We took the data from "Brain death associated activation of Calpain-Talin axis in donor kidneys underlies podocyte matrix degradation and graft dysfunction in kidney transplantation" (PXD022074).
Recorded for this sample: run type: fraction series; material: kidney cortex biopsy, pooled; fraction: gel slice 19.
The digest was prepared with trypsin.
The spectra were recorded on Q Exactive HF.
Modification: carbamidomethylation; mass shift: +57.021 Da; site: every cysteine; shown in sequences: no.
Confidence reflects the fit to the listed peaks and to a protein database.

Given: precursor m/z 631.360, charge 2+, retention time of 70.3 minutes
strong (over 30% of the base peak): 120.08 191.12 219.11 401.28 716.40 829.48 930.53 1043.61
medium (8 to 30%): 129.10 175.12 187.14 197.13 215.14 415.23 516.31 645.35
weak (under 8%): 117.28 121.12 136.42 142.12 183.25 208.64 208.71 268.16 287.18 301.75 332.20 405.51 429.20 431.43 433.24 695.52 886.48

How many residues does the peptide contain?
Length: 11 residues.

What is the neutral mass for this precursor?
Multiplying (m/z − 1.00728) by 2 gives a neutral mass of 1260.705 Da.

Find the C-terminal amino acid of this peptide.
Arginine, i.e. R.

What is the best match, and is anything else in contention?
AFLTLAEDILR
Match probability: 0.99
Other possibilities: none close

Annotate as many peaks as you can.
y(1) at 175.12 | y(3) at 401.28 | y(4) at 516.31 | y(5) at 645.35 | y(6) at 716.40 | y(7) at 829.48 | y(8) at 930.53 | y(9) at 1043.61 | b(2) at 219.11 | b(3) at 332.20 | b(4) at 433.24 | a(2) at 191.12 | LT-CO internal at 187.14 | LT-H2O internal at 197.13 | LT internal at 215.14 | LAED internal at 429.20 | imm F at 120.08

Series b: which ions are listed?
b2, b3 and b4.

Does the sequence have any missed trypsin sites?
None were missed.

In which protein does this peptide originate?
Ras-related protein Rab-10 (RAB10, P61026), residues 162 to 172.